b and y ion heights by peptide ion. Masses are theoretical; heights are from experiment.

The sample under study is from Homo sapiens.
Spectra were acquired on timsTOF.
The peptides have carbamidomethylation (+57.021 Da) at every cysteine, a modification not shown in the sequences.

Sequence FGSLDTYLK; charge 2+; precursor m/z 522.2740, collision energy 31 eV
423.260  419 (y3)
520.240  671 (b5)
639.335  374 (y5)
752.419  1000 (y6)
839.451  400 (y7)
896.472  606 (y8)
897.435  432 (b8)

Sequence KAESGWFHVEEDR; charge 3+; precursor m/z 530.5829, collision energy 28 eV
548.231  496 (y4)
647.299  333 (y5)
650.801  1000 (b11++)
659.315  547 (b6)
784.358  658 (y6)
931.427  607 (y7)

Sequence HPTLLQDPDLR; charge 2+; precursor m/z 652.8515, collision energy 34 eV
235.119  512 (b2)
288.203  479 (y2)
449.251  347 (b4)
500.283  1000 (y4)
562.335  141 (b5)
615.310  121 (y5)
690.393  220 (b6)
743.368  336 (y6)
805.420  399 (b7)
856.452  262 (y7)
969.536  242 (y8)
1017.500  259 (b9)
1070.584  460 (y9)
1167.637  143 (y10)

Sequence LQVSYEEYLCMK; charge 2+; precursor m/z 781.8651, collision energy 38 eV
242.150  797 (b2)
278.153  681 (y2)
341.218  507 (b3)
428.250  667 (b4)
438.184  377 (y3)
551.268  594 (y4)
591.314  507 (b5)
714.331  507 (y5)
843.374  471 (y6)
849.399  341 (b7)
972.417  529 (y7)
1012.462  638 (b8)
1135.480  558 (y8)
1222.512  1000 (y9)
1321.580  587 (y10)

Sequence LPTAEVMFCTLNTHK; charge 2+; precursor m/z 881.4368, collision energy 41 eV
383.229  299 (b4)
499.262  619 (y4)
512.271  796 (b5)
611.340  531 (b6)
713.394  564 (y6)
742.380  252 (b7)
873.425  1000 (y7)
1020.493  524 (y8)
1151.534  381 (y9)
1250.602  259 (y10)
1379.645  299 (y11)

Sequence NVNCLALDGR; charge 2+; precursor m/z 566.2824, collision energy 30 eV
232.140  356 (y2)
328.162  178 (b3)
347.167  201 (y3)
460.251  317 (y4)
488.192  267 (b4)
531.289  1000 (y5)
601.276  376 (b5)
644.373  544 (y6)
672.313  125 (b6)
785.397  297 (b7)
804.403  99 (y7)
900.424  102 (b8)
918.446  297 (y8)
957.446  188 (b9)